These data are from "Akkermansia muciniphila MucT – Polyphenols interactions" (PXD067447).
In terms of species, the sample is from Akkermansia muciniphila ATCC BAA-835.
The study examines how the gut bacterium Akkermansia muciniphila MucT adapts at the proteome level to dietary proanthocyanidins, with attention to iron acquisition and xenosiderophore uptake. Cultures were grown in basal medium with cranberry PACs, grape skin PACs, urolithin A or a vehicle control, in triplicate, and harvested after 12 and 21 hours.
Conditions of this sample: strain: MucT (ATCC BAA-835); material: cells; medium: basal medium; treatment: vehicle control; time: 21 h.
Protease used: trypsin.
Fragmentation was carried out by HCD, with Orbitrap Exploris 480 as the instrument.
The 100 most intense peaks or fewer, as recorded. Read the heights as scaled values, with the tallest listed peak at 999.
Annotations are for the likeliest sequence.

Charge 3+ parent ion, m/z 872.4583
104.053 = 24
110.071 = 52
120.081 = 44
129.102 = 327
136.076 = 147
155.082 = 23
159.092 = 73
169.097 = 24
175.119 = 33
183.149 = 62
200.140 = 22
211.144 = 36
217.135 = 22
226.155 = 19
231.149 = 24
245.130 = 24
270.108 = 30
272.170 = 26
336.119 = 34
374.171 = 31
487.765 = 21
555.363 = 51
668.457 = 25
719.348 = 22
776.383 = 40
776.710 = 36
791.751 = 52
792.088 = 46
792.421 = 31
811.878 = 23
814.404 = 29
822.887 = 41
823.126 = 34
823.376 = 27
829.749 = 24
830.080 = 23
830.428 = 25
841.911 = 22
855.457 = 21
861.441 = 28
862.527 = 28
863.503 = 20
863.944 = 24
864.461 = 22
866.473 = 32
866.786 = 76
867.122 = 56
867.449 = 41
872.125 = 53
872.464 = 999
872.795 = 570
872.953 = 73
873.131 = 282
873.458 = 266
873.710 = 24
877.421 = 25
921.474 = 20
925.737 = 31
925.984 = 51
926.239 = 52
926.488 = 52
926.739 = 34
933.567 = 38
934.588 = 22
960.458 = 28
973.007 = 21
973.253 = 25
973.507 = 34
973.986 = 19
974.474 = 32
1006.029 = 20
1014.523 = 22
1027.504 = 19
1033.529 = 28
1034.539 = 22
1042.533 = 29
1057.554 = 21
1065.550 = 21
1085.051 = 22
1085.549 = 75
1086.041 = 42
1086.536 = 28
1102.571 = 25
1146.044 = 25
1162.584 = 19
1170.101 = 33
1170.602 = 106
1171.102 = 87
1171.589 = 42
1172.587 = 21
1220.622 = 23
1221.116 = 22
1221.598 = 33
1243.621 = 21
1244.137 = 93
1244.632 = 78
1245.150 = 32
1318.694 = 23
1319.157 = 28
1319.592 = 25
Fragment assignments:
ion	m/z
imm M	104.053
imm H	110.071
imm F	120.081
y1	175.119
y2	272.170
y5	555.363
y6	668.457
b14²⁺	776.383
b15²⁺	841.911
y8	862.527
parent-NH3³⁺	866.786
parent-NH3³⁺+i	867.122
parent-NH3³⁺+2i	867.449
parent³⁺	872.464
parent³⁺+i	872.795
parent³⁺+2i	873.131
parent³⁺+3i	873.458
b16²⁺	877.421
y9	933.567
b18²⁺	974.474
y20²⁺	1085.549
y22²⁺	1170.602
y22²⁺+i	1171.102
y23²⁺	1244.137
y23²⁺+i	1244.632
Top candidate: KFGIGEQ(deam)EREAASFMAGHLGLIPR
Conf.: long shot